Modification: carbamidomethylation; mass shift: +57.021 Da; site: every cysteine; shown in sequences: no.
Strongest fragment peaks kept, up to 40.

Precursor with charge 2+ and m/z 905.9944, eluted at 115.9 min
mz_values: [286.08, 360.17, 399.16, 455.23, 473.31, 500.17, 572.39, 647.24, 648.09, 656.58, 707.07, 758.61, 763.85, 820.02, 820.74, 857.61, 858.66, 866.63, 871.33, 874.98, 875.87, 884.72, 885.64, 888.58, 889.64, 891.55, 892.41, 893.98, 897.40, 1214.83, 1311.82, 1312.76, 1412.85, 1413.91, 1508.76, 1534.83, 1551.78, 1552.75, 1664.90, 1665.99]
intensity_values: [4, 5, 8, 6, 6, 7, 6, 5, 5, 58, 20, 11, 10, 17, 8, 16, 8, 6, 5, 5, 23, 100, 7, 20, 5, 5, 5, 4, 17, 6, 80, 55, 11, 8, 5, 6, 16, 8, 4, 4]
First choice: [Carbamyl]-EILTPGANDVWVIGRK
Match probability: 0.90
Modified residues: carbamylation on the N-terminus
Chemical formula: C81H131N23O24
Theoretical neutral mass: 1809.9737 Da
Precursor mass error: +0.3 ppm
Intensity explained: 58%
Backbone bonds with an ion: 11 of 15
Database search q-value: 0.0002
Protein match: Ribosome maturation factor RimM (rimM, O31740)
Observed mass: 1809.974 Da
Peak annotations: 360.17 [y3], 473.31 [y4], 572.39 [y5], 758.61 [y6], 857.61 [y7], 1214.83 [y11], 1311.82 [y12], 656.58 [y12++], 1412.85 [y13], 707.07 [y13++], 763.85 [y14++], 820.02 [y15++], 286.08 [b2], 399.16 [b3], 500.17 [b4], 1664.90 [b15], 455.23 [y4-H2O], 858.66 [y7 iso1], 1312.76 [y12 iso1], 1413.91 [y13 iso1], 1665.99 [b15 iso1]

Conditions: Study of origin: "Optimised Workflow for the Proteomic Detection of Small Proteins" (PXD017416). The sample comes from Bacillus subtilis subsp. subtilis str. 168. Experimental condition: strain: 168 trp+; material: cells; extract: Lys-C digest; method: LTQ Orbitrap Elite, CID. The peptide ions were fragmented by CID. The fragment scans are low resolution (about ±0.5 m/z).